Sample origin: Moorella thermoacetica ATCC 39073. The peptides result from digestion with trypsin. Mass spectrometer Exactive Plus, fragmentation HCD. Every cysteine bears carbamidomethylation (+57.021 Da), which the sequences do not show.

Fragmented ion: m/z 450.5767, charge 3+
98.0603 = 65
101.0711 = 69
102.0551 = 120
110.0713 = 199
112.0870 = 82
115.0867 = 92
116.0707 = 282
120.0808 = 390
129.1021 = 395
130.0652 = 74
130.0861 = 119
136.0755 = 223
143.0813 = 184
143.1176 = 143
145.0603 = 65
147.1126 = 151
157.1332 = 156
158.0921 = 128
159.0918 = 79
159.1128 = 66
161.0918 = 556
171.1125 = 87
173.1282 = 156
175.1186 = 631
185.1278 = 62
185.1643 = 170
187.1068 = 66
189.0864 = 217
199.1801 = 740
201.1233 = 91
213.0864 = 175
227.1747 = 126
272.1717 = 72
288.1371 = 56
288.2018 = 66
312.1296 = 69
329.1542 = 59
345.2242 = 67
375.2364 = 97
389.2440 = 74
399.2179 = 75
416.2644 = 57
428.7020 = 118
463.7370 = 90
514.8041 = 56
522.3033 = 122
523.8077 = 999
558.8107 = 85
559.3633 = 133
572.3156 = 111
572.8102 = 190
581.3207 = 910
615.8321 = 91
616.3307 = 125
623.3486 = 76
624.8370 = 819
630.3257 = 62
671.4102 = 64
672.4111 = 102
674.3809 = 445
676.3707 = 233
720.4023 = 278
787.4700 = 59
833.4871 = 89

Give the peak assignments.
175.1186 is y1 +R, 288.2018 is y2 +L, 375.2364 is y3 +S, 522.3033 is y4 +F, 623.3486 is y5 +T, 720.4023 is y6 +P, 833.4871 is y7 +I, 523.8077 is y9^2+ +GR, 581.3207 is y10^2+ +N[Deamidated], 624.8370 is y11^2+ +S, 189.0864 is b2 +TS, 630.3257 is b6, 158.0921 is y1-NH3, 514.8041 is y9-H2O^2+, 572.3156 is y10-H2O^2+, 572.8102 is y10-NH3^2+, 615.8321 is y11-H2O^2+, 161.0918 is a2, 173.1282 is SL-CO internal, 201.1233 is SL internal, 329.1542 is N[Deamidated]GR internal, 112.0870 is imm(R-NH3), 120.0808 is imm(F), 616.3307 is y11-H2O^2+ 13C

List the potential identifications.
1) TSN[Deamidated]GRIPTFSLR: very strong